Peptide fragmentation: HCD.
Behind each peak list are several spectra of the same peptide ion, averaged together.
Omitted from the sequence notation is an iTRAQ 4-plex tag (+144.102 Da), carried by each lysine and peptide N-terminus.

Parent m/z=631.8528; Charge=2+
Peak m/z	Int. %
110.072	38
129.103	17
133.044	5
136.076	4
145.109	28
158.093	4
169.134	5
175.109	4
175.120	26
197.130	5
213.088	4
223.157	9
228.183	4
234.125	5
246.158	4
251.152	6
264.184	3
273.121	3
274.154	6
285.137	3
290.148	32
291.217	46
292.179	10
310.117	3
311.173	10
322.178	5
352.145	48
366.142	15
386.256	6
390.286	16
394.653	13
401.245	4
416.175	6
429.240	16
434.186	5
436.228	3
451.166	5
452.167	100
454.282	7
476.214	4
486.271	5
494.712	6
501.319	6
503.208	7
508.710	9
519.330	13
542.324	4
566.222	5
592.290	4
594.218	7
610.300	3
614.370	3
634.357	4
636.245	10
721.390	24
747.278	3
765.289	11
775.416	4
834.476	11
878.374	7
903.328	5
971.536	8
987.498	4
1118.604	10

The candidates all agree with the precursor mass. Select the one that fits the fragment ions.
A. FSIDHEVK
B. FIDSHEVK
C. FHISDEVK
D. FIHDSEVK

C

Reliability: almost certain
Assigned peaks: y1 291.22; imm H 110.07; whole tag 145.11; y5 721.39; y2 390.29; b2 429.24; y3 519.33; y6 834.48; b1 292.18; y7 971.54; y3-H2O 501.32; y7 2+ 486.27; y4 634.36; a2 401.25; b3 542.32; a1 264.18